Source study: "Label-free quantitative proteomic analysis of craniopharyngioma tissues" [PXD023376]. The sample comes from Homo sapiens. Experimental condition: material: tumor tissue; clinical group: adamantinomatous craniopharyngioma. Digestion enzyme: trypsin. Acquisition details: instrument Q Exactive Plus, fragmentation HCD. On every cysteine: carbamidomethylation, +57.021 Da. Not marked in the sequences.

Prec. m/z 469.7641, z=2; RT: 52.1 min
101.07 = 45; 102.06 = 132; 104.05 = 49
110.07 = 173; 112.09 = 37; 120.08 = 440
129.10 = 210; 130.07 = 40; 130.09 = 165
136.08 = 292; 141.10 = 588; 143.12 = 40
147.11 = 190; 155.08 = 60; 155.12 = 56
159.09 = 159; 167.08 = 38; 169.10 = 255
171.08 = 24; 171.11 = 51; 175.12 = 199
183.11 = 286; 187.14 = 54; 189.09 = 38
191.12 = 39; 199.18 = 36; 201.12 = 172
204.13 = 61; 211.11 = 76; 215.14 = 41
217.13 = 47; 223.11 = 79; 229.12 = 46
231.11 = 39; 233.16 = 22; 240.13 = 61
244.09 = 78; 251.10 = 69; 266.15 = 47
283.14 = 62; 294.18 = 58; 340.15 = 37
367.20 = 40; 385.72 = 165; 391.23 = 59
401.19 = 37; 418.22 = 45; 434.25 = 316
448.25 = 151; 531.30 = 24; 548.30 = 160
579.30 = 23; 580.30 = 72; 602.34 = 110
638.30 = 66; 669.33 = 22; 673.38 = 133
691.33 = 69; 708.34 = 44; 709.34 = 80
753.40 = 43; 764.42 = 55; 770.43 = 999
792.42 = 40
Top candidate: APPAALWGR (confidence 99%)
Calculated mass: 937.5134 Da
Share of listed intensity explained: 43%
Backbone bonds with an ion: 7 of 8
Order not shown by the fragments: W7-G8
Annotation: R-17 immonium 112.09, a2 141.10, W immonium 159.09, b2 169.10, y1 175.12, int(PAA) 240.13, b3 266.15, y7(2+) 385.72, y3-17 401.19, y3 418.22, y8(2+) 434.25, y4 531.30, y5 602.34, y6 673.38, y7-17 753.40, y7 770.43
Probable second peptide in the scan: EVEMGPFK, charge 2, m/z 468.73; its peaks: y1 147.11, b2 229.12, y2 294.18, y3 391.23, y4 448.25, y5 579.30, y6 708.34